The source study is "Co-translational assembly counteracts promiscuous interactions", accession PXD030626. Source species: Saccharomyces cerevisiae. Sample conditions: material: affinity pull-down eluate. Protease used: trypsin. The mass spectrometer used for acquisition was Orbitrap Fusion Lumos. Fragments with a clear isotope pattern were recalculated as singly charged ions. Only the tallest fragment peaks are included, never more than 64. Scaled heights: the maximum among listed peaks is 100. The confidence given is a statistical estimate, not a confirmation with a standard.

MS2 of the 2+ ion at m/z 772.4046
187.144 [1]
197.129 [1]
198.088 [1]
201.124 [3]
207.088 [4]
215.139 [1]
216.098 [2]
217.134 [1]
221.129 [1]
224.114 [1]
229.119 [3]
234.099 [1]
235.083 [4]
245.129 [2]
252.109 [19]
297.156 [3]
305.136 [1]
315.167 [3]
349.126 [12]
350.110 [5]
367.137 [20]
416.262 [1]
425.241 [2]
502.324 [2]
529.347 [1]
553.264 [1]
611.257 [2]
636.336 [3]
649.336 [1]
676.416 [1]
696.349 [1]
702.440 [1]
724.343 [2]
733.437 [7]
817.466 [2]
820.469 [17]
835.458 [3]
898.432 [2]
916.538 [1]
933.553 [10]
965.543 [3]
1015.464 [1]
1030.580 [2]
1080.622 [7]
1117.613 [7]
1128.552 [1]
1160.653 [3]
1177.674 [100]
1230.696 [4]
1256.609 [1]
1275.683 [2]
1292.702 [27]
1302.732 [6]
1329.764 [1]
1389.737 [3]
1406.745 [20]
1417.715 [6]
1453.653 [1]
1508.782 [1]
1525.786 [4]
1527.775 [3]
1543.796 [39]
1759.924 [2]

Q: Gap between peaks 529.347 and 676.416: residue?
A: Taking the difference yields 147.069, in agreement with phenylalanine (F), residue mass 147.068.

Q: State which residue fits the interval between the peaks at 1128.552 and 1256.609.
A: The observed gap, 128.057, agrees with the residue mass of glutamine (Q), 128.059.

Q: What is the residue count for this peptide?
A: It has 13 residues.

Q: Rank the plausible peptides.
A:
  HNDPFLSGFIQLR (99%)

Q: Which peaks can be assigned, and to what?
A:
201.124  internal LS
217.134  internal PF-CO
224.114  a2
234.099  b2-H2O
235.083  b2-NH3
245.129  internal PF
252.109  b2
349.126  b3-H2O
350.110  b3-NH3
367.137  b3
416.262  y3
529.347  y4
611.257  b5
649.336  internal PFLSGF
676.416  y5
696.349  a6
724.343  b6
733.437  y6
820.469  y7
933.553  y8
1015.464  b9
1080.622  y9
1128.552  b10
1160.653  y10-NH3
1177.674  y10
1256.609  b11
1275.683  y11-NH3
1292.702  y11
1406.745  y12
1543.796  precursor

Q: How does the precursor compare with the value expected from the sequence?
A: The error is +0.2 ppm, given a calculated m/z of 772.4044.

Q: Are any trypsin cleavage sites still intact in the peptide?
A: No site was missed.

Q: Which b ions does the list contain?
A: b2, b3, b5, b6, b9, b10 and b11.